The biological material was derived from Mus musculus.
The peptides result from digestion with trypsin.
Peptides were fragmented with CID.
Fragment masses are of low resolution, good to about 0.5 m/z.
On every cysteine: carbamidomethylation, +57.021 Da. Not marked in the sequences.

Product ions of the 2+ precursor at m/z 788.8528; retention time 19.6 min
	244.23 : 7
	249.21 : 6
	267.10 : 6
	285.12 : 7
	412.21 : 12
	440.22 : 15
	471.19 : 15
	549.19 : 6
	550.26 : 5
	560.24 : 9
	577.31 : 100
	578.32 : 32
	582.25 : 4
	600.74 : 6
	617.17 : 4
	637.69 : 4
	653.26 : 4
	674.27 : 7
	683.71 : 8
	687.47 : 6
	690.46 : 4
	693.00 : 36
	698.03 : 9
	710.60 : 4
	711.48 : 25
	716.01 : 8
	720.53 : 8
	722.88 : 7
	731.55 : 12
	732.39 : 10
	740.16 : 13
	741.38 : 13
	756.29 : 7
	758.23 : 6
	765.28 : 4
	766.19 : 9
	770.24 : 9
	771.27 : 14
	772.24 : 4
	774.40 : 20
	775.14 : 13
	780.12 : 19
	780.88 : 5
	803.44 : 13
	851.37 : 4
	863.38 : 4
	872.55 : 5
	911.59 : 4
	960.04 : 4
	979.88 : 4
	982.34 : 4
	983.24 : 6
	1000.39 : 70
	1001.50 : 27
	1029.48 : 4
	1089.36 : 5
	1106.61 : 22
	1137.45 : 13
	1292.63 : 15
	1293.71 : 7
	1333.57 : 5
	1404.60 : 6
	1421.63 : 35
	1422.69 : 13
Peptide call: RSPVHPESSEGEEH
Estimated probability: 99%
Runners-up: none
Modified residues: none
Formula: C64H97N21O26
Monoisotopic mass: 1575.6914 Da
Mass error: -0.2 ppm
Share of listed intensity explained: 62%
Backbone bonds with an ion: 8 of 13
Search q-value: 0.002
Termini: one end was not made by the enzyme
Order taken from the database: R1-S2, P3-V4, S8-E10, G11-E12
Ion assignments:
	244.23 : 7 <b2+>
	249.21 : 6 <?>
	267.10 : 6 <y2-H2O+>
	285.12 : 7 <y2+>
	412.21 : 12 <a4+>
	440.22 : 15 <b4+>
	471.19 : 15 <y4+>
	549.19 : 6 <?>
	550.26 : 5 <?>
	560.24 : 9 <b5-NH3+ or y10-H2O++>
	577.31 : 100 <b5+>
	578.32 : 32 <b5+ isotope>
	582.25 : 4 <?>
	600.74 : 6 <?>
	617.17 : 4 <?>
	637.69 : 4 <?>
	653.26 : 4 <?>
	674.27 : 7 <b6+>
	683.71 : 8 <?>
	687.47 : 6 <?>
	690.46 : 4 <?>
	693.00 : 36 <?>
	698.03 : 9 <?>
	710.60 : 4 <?>
	711.48 : 25 <?>
	716.01 : 8 <?>
	720.53 : 8 <?>
	722.88 : 7 <?>
	731.55 : 12 <?>
	732.39 : 10 <?>
	740.16 : 13 <?>
	741.38 : 13 <?>
	756.29 : 7 <y7-H2O+>
	758.23 : 6 <?>
	765.28 : 4 <?>
	766.19 : 9 <?>
	770.24 : 9 <?>
	771.27 : 14 <?>
	772.24 : 4 <?>
	774.40 : 20 <y7+>
	775.14 : 13 <?>
	780.12 : 19 <p-H2O++>
	780.88 : 5 <?>
	803.44 : 13 <b7+>
	851.37 : 4 <?>
	863.38 : 4 <?>
	872.55 : 5 <b8-H2O+>
	911.59 : 4 <?>
	960.04 : 4 <?>
	979.88 : 4 <?>
	982.34 : 4 <y9-H2O+>
	983.24 : 6 <?>
	1000.39 : 70 <y9+>
	1001.50 : 27 <y9+ isotope>
	1029.48 : 4 <?>
	1089.36 : 5 <?>
	1106.61 : 22 <b10+>
	1137.45 : 13 <y10+>
	1292.63 : 15 <b12+>
	1293.71 : 7 <b12+ isotope>
	1333.57 : 5 <y12+>
	1404.60 : 6 <b13-NH3+>
	1421.63 : 35 <b13+>
	1422.69 : 13 <b13+ isotope>